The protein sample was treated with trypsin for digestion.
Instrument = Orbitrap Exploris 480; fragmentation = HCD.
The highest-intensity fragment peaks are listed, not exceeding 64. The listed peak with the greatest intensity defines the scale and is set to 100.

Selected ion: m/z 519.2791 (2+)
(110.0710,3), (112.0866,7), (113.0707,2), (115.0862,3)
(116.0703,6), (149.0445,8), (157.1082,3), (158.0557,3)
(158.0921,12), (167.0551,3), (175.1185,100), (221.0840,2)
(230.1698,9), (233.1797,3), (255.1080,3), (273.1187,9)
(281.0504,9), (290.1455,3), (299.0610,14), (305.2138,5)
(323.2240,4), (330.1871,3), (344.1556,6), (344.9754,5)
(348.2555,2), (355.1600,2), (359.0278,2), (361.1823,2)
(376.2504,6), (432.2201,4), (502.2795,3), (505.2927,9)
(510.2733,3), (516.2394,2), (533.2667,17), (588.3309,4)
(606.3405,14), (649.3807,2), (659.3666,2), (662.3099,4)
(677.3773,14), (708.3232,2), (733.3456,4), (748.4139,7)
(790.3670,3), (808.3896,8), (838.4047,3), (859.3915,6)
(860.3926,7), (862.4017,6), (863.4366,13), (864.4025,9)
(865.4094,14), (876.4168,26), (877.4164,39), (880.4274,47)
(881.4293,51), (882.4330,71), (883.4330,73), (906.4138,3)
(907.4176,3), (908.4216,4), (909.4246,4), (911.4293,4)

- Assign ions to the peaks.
  175.1185 [y1+], 533.2667 [y5+], 677.3773 [b4+], 606.3405 [b3+], 863.4366 [b6+], 158.0921 [y1-NH3+], 273.1187 [y2-NH3+], 505.2927 [b2+], 748.4139 [b5+], 112.0866 [immonium R-NH3], 376.2504 [b1+], 344.1556 [y3-NH3+], 305.2138 [intact tag], 432.2201 [y4+], 662.3099 [y6+], 588.3309 [b3-H2O+], 290.1455 [y2+], 510.2733 [p-H2O++], 157.1082 [y1-H2O+], 649.3807 [a4+], 516.2394 [y5-NH3+], 361.1823 [y3+], 348.2555 [a1+], 659.3666 [b4-H2O+]

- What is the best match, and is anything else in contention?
    [+304.2071]-AETAAN[+0.9840]R - 0.99

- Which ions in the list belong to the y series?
  y1, y2, y3, y4, y5 and y6.